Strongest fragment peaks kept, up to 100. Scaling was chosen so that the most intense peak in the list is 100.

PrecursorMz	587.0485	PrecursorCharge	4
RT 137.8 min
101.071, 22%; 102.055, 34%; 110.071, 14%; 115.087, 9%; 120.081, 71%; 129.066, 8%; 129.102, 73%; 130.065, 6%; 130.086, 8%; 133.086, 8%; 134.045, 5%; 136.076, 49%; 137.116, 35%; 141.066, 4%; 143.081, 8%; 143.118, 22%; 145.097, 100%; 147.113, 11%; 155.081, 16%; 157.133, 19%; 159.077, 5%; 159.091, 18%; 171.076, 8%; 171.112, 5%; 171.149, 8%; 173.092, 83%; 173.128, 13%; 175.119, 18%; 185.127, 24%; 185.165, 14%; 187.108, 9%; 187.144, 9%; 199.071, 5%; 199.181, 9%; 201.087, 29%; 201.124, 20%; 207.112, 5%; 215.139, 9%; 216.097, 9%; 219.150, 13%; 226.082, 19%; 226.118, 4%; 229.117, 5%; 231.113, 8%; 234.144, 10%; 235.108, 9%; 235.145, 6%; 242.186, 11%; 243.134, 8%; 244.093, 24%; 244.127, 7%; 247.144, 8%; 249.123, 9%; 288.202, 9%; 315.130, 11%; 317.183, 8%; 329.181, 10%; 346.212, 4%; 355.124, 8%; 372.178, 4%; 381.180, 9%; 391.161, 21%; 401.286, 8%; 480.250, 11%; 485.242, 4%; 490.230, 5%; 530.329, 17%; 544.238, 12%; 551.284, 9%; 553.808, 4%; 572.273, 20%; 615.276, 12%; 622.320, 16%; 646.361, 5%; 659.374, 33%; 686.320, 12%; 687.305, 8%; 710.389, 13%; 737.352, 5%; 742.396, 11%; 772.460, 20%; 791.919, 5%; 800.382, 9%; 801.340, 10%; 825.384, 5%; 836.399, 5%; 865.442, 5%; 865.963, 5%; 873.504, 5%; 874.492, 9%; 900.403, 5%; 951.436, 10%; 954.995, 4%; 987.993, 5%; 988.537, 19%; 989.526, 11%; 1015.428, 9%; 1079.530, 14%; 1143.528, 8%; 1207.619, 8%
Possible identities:
* TAAENEFVVLKKDVDAAYM[+15.9949]SK | 0.99
Modifications: oxidation on M19 | Elemental formula: C103H165N25O35S | Calculated mass: 2344.1621 Da | Intensity explained: 49% | Bonds covered: 14 of 20 | From protein: Keratin, type II cytoskeletal 7 (KRT7, P08729) | Protein's organism: Homo sapiens | Precursor neutral mass: 2344.165 Da
Interpreted peaks: 102.055 = immonium E; 120.081 = immonium F; 129.102 = y1-H2O; 130.086 = y1-NH3; 136.076 = immonium Y; 145.097 = a2; 147.113 = y1; 155.081 = b2-H2O; 173.092 = b2; 226.118 = b3-H2O; 234.144 = y2; 244.127 = b3; 315.130 = int(AEN); 317.183 = y3-CH4SO; 346.212 = int(FVV); 381.180 = y3; 391.161 = int(NEF); 490.230 = int(NEFV); 544.238 = y4; 551.284 = y5-CH4SO; 572.273 = y10^2; 615.276 = y5; 622.320 = y6-CH4SO; 686.320 = y6; 710.389 = y13-CH4SO^2; 742.396 = y13^2; 791.919 = y14^2; 801.340 = y7; 865.963 = b16^2; 900.403 = y8; 951.436 = y9-CH4SO; 1015.428 = y9; 1079.530 = y10-CH4SO; 1143.528 = y10; 1207.619 = y11-CH4SO

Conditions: Source species: Homo sapiens. Experimental condition: material: breast tumour tissue (FFPE) spiked with super-SILAC mix. The digest was prepared with trypsin. The fragmentation method was HCD.